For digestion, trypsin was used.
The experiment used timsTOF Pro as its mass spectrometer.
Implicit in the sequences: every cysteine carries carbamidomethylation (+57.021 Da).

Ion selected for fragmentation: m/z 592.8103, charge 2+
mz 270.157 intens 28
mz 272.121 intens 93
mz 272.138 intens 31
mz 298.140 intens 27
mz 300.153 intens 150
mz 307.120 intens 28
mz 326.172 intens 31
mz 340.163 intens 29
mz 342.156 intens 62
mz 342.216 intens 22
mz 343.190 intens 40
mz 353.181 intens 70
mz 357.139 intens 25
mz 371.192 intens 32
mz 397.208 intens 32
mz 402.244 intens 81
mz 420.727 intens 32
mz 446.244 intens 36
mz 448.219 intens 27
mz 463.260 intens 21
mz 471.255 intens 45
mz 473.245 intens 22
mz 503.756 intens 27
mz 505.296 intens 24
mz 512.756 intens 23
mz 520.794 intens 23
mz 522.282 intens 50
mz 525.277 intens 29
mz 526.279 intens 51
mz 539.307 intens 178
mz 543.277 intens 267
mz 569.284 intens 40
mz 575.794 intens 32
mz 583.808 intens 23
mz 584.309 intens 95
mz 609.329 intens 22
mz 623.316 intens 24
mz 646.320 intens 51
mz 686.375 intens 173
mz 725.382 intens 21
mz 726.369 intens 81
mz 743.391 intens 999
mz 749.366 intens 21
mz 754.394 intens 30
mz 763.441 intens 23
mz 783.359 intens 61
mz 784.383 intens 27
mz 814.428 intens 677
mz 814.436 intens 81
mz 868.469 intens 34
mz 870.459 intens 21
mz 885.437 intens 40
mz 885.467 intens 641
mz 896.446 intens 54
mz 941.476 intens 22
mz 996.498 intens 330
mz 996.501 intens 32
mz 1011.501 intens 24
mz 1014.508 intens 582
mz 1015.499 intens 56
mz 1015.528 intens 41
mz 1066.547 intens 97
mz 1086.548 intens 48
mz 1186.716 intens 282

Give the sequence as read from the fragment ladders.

In neutral form, the 2+ precursor at m/z 592.8103 has a mass of 1183.606 Da.

y ladder as read from the C-terminus, with water plus a proton (19.018) as the base:
y ion 402.244: +383.226 = an unread stretch
y ion 539.307: +137.063 = H
y ion 686.375: +147.068 = F
y ion 743.391: +57.016 = G
y ion 814.428: +71.037 = A
y ion 885.467: +71.039 = A
y ion 1014.508: +129.041 = E
Beyond the last y ion, up to the whole peptide (MH+): 170.11 = perhaps A + V, or G + L/I (order unknown)

b ladder from the N-terminus, baseline proton = 1.007:
b ion 300.153: +299.146 = perhaps L/I + W (order unknown)
b ion 371.192: +71.039 = A
b ion 646.320: +275.128 = perhaps F + Q, or K + M(+15.99) (order unknown)
b ion 896.446: +250.126 = perhaps H + L/I (order unknown)
Going from the last b ion to the whole peptide (MH+ minus water): 270.16 = perhaps N + R (order unknown)

Across the two ladders, b 896.446 to the complement of y 402.244: 113.07 = L/I

From these steps alone: [170.11]EAAGFHL[270.16]. Read L as L or I.

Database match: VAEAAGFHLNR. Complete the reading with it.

- VA: calculated 170.106, observed 170.11
- NR: calculated 270.144, observed 270.16
Total: 1183.610 Da calculated, 1183.606 Da from the precursor.

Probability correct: 99%
Annotation: y6 = 743.391 | y7 = 814.428 | y8 = 885.467 | y9 = 1014.508 | y10++ = 543.277 | y4 = 539.307 | y5 = 686.375 | b3 = 300.153 | prec-NH3++ = 584.309 | int. AEA = 272.121 | y6-NH3 = 726.369 | y3 = 402.244 | b4-H2O = 353.181 | int. GFH = 342.156 | b9 = 896.446 | b7 = 646.320 | y4-NH3 = 522.282 | a9 = 868.469 | b4 = 371.192 | y9-H2O = 996.501 | y2-NH3 = 272.138 | prec-H2O++ = 583.808